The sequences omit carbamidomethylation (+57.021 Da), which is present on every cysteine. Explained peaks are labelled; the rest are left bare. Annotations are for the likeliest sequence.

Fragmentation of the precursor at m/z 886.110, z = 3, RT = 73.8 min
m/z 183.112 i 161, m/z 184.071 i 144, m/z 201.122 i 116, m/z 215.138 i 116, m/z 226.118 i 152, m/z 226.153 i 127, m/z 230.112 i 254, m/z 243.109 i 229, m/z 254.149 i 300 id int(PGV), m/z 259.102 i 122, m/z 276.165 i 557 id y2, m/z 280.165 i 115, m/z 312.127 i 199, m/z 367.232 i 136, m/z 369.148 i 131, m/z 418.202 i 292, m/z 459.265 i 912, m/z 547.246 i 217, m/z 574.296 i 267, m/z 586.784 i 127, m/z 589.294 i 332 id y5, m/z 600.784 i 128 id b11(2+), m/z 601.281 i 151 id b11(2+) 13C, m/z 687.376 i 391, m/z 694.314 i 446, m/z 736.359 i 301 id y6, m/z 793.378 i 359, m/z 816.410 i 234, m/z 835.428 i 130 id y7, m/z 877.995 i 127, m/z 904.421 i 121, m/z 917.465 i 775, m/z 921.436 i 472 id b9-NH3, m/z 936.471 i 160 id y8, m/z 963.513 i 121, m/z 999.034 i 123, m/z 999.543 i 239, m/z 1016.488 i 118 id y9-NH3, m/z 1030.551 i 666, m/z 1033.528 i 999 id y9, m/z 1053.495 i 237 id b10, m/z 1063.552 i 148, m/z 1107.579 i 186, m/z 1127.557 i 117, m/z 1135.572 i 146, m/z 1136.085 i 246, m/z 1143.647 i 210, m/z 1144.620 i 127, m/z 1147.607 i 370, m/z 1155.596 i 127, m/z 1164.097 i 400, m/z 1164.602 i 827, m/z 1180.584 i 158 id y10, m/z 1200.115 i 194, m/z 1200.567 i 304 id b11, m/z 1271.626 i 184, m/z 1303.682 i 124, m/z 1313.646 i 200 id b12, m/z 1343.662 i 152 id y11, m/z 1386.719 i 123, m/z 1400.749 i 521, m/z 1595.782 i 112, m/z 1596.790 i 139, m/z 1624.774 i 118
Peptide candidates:
  VADQRPGVDDFIYFPTVFPTDTR, probability 0.90
Formula: C122H178N30O37; Calculated mass: 2655.2969 Da; Bond coverage: 10 of 22; Source protein: Cytochrome P450 (PHATRDRAFT_51757, B7FW67); Organism: Phaeodactylum tricornutum; Neutral mass: 2655.308 Da; Order not shown by the fragments: V1-D10, P19-D21, T22-R23
Another precursor seems to contribute: GSGGAGGSEAGDRVINQILTEIDGVGAR/3 at m/z 886.11, with b4 259.102, y5 459.265, y6 574.296, y7 687.376, y9 917.465, y10 1030.551

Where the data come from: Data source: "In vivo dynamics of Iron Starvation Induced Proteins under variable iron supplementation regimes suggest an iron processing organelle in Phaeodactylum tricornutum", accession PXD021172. The specimen is from Phaeodactylum tricornutum. Conditions of this sample: material: cells. Digestion protease: trypsin. The mass spectrometer was Q Exactive Plus.